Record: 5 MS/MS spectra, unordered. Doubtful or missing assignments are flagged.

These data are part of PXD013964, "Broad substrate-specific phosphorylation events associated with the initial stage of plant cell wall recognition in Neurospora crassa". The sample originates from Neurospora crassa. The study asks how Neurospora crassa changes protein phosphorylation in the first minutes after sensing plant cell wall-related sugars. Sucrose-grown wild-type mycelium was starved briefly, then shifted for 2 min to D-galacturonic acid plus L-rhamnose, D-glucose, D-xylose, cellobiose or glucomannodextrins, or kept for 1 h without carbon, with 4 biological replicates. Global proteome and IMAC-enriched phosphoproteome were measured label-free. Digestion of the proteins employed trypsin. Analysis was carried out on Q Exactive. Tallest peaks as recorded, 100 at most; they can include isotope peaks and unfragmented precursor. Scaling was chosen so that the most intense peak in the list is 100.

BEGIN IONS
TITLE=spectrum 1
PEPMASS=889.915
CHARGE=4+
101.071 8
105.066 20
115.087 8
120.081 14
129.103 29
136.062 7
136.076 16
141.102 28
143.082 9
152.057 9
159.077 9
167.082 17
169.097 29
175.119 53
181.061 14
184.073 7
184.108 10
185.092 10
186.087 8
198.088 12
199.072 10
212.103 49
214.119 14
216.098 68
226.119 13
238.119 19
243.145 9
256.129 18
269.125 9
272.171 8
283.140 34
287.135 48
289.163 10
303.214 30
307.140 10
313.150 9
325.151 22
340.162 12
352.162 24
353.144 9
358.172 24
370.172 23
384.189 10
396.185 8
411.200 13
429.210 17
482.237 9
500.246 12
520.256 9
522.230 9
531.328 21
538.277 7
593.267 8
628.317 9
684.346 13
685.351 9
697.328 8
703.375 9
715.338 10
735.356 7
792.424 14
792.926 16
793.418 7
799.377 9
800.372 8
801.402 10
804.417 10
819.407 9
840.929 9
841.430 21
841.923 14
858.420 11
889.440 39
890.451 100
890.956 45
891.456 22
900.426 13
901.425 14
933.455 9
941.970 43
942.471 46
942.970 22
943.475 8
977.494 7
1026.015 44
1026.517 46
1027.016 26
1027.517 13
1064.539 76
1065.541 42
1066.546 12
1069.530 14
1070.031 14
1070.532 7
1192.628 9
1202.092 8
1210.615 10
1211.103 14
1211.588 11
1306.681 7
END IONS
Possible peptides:
1) SQAAAASGASS(+79.97)PAPNASPAPASSAYNKPYTGDVEKR 85%
2) SQAAAASGAS(+79.97)SPAPNASPAPASSAYNKPYTGDVEKR 10%
Modifications: phosphorylation on S11; Calculated mass: 3555.6267 Da; Source protein: Transcription elongation factor (NCU02563, Q7SHQ2)
Fragment assignments under the best match:
* 1064.539 = y9
* 216.098 = b2
* 175.119 = y1
* 212.103 = internal PN
* 287.135 = b3
* 1026.517 = y19²⁺ 13C
* 942.471 = y17²⁺ 13C
* 1026.015 = y19²⁺
* 941.970 = y17²⁺
* 1065.541 = y9 13C
* 283.140 = internal APN
* 303.214 = y2
* 169.097 = internal PA
* 141.102 = internal PA-CO
* 1027.016 = y19²⁺ 13C2
* 358.172 = b4
* 370.172 = internal PNAS
* 942.970 = y17²⁺ 13C2
* 531.328 = y4
* 238.119 = internal ASP-H2O
* 256.129 = internal ASP
* 167.082 = internal SP-H2O
* 429.210 = b5
* 136.076 = imm(Y)
* 214.119 = internal AAA
* 1070.031 = y20²⁺ 13C
* 1069.530 = y20²⁺
* 411.200 = b5-H2O
* 1027.517 = y19²⁺ 13C3
* 684.346 = y19³⁺
* 1066.546 = y9 13C2
* 198.088 = b2-H2O
* 500.246 = b6
* 340.162 = b4-H2O
* 199.072 = b2-NH3
* 715.338 = b9
* 184.108 = internal PN-CO
* 185.092 = internal SP
* 804.417 = y7
* 143.082 = internal AA
* 933.455 = y17-NH3²⁺
* 482.237 = b6-H2O
* 1192.628 = y10
* 628.317 = y17³⁺
* 269.125 = b3-H2O
* 703.375 = y6
* 159.077 = internal AS
* 243.145 = internal NK
* 115.087 = internal AA-CO
* 697.328 = b9-H2O
* 1202.092 = y23-NH3²⁺
* 943.475 = y17²⁺ 13C3
* 186.087 = internal NA
* 101.071 = imm(Q)
* 1306.681 = y11
* 1070.532 = y20²⁺ 13C2
* 977.494 = y18²⁺

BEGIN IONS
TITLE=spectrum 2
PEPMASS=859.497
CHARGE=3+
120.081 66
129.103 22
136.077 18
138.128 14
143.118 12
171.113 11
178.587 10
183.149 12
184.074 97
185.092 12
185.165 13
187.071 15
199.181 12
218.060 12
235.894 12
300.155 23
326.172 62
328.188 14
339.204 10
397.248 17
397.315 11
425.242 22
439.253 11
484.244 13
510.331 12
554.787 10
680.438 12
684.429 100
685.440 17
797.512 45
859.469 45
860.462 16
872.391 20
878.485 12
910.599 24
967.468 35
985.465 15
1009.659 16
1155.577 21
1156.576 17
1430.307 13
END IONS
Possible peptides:
1) AIM(+15.99)HSTAGSLIGIGEIVLLPLDVLK 90%
Modifications: oxidation on M3; Calculated mass: 2575.4659 Da; Source protein: Mitochondrial carrier protein (NCU03561, Q1K4V9)
Fragment assignments:
* 684.429 = y6
* 326.172 = internal PLD
* 797.512 = y7
* 967.468 = b10-H2O
* 910.599 = y8
* 300.155 = internal IGE
* 129.103 = y1-H2O
* 1155.577 = b12
* 872.391 = b9
* 1156.576 = b12 13C
* 1009.659 = y9
* 985.465 = b10
* 328.188 = internal LDV
* 484.244 = b10-H2O²⁺
* 439.253 = internal LPLD

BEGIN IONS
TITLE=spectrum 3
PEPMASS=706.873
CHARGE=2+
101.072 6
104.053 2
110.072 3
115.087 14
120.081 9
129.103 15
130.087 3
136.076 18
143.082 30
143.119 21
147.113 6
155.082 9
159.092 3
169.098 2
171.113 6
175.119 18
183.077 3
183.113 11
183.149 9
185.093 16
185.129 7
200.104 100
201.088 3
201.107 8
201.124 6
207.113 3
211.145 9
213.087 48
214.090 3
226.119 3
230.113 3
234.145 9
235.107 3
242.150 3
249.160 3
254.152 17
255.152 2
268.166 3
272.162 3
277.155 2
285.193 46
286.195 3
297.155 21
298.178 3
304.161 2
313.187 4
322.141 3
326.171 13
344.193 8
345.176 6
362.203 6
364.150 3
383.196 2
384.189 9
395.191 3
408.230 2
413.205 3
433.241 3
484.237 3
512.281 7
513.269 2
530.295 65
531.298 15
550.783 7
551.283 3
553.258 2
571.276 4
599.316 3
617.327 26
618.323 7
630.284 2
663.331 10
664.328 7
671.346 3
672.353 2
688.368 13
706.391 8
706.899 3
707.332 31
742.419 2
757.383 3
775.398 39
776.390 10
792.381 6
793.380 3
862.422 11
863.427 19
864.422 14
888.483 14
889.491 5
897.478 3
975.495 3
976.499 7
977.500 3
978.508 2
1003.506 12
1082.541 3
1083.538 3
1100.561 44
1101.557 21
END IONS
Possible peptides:
1) AAGLPDISASPAQSK 99%
Modifications: none; Calculated mass: 1411.7307 Da; Source protein: O-methyltransferase family 3 (NCU09674, Q1K6Q9)
Fragment assignments:
* 200.104 = b3
* 530.295 = y5
* 213.087 = internal PD
* 285.193 = a4
* 1100.561 = y11
* 775.398 = y8
* 143.082 = b2
* 617.327 = y6
* 297.155 = internal PAQ
* 1101.557 = y11 13C
* 143.119 = internal GL-CO
* 254.152 = internal ISA-H2O
* 185.093 = internal SP
* 129.103 = y1-H2O
* 531.298 = y5 13C
* 115.087 = a2
* 888.483 = y9
* 688.368 = y7
* 326.171 = internal LPD
* 1003.506 = y10
* 183.113 = internal IS-H2O
* 211.145 = internal LP
* 384.189 = internal SPAQ
* 234.145 = y2
* 183.149 = internal LP-CO
* 201.107 = b3 13C
* 344.193 = y3-H2O
* 550.783 = y11²⁺
* 512.281 = y5-H2O
* 201.124 = internal IS
* 147.113 = y1
* 101.072 = imm(Q)
* 345.176 = y3-NH3
* 362.203 = y3
* 171.113 = internal GL
* 889.491 = y9 13C
* 571.276 = internal PDISAS
* 313.187 = b4
* 433.241 = y4
* 268.166 = internal GLP
* 214.090 = internal PD 13C
* 286.195 = a4 13C
* 413.205 = internal PDIS
* 130.087 = y1-NH3
* 757.383 = y8-H2O
* 599.316 = y6-H2O
* 551.283 = y11²⁺ 13C
* 272.162 = internal ISA
* 242.150 = internal AGL
* 484.237 = internal PDISA
* 1083.538 = y11-NH3
* 1082.541 = y11-H2O
* 513.269 = y5-NH3
* 383.196 = internal GLPD
* 169.098 = internal PA

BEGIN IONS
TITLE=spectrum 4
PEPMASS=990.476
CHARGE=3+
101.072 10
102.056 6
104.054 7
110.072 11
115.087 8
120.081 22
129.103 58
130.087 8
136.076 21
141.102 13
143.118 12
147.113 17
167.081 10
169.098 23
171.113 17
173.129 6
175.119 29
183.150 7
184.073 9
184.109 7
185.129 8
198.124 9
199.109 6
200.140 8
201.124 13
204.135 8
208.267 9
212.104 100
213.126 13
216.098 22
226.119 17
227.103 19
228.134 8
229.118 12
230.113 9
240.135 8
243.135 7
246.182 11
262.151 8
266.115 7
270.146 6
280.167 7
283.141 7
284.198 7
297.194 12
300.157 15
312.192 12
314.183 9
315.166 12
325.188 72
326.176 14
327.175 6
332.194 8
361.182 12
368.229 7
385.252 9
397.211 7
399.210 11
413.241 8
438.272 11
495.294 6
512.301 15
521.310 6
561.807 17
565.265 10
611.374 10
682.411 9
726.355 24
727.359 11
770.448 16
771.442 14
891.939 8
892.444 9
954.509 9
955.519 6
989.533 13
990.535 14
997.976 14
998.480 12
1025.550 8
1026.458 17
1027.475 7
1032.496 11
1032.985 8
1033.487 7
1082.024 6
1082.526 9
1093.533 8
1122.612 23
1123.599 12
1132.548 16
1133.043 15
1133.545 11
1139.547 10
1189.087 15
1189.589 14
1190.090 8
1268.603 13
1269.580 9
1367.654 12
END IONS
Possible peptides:
1) VAPNIITVS(+79.97)PDSEAKVELGQDHVEGER 99%
Modifications: phosphorylation on S9; Calculated mass: 2968.4179 Da; Source protein: EDC4-like protein pdc1 beta-propeller domain-containing protein (NCU05375, V5IPU5)
Fragment assignments:
* 175.119 = y1
* 726.355 = y6
* 171.113 = b2
* 1026.458 = y9
* 1132.548 = y21-H3PO4²⁺
* 1133.043 = y21-H3PO4²⁺ 13C
* 1189.087 = y22-H3PO4²⁺
* 997.976 = y18²⁺
* 1189.589 = y22-H3PO4²⁺ 13C
* 998.480 = y18²⁺ 13C
* 361.182 = y3
* 143.118 = a2
* 1367.654 = y12
* 110.072 = imm(H)
* 727.359 = y6 13C
* 1133.545 = y21-H3PO4²⁺ 13C2
* 1032.496 = y19-H3PO4²⁺
* 1139.547 = y10
* 101.072 = imm(Q)
* 892.444 = y16²⁺ 13C
* 1082.526 = y20-H3PO4²⁺ 13C
* 891.939 = y16²⁺
* 1190.090 = y22-H3PO4²⁺ 13C2
* 495.294 = b5
* 1082.024 = y20-H3PO4²⁺
* 102.056 = imm(E)

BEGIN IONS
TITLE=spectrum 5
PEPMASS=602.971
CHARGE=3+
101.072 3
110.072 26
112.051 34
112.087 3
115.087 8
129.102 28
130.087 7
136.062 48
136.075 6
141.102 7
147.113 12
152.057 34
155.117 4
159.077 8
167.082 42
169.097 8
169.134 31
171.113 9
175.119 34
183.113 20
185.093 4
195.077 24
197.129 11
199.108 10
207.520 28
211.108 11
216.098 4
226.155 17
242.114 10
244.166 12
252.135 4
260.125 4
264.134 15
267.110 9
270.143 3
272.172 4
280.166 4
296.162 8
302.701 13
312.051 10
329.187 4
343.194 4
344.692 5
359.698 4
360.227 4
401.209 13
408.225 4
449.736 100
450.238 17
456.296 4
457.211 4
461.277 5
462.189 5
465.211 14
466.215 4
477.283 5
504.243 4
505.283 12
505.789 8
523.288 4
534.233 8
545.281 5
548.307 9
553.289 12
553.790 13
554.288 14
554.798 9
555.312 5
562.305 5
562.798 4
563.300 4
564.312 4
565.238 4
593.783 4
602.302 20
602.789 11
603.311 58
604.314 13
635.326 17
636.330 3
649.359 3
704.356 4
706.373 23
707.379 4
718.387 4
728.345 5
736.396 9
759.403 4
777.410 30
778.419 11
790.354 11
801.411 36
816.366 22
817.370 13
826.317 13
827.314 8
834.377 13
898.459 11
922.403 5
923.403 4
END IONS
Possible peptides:
1) TGT(+79.97)PKPATPVAGTSTNVK 65%
2) TGTPKPAT(+79.97)PVAGTSTNVK 30%
Source protein: Ubiquitin fusion degradation protein (NCU06856, Q1K8J9)
Fragment assignments under the best match:
* 777.410 = y8
* 129.102 = y1-H2O
* 706.373 = y7
* 816.366 = b8-H2O
* 817.370 = b8-H2O 13C
* 834.377 = b8
* 147.113 = y1
* 778.419 = y8 13C
* 242.114 = b3-H3PO4
* 548.307 = y5
* 736.396 = b8-H3PO4
* 159.077 = b2
* 130.087 = y1-NH3
* 461.277 = y4
* 344.692 = y7-H2O²⁺
* 564.312 = b6-H3PO4
* 457.211 = b9-H2O²⁺
* 360.227 = y3
* 707.379 = y7 13C
* 565.238 = b5
* 759.403 = y8-H2O
* 343.194 = y3-NH3
* 649.359 = y6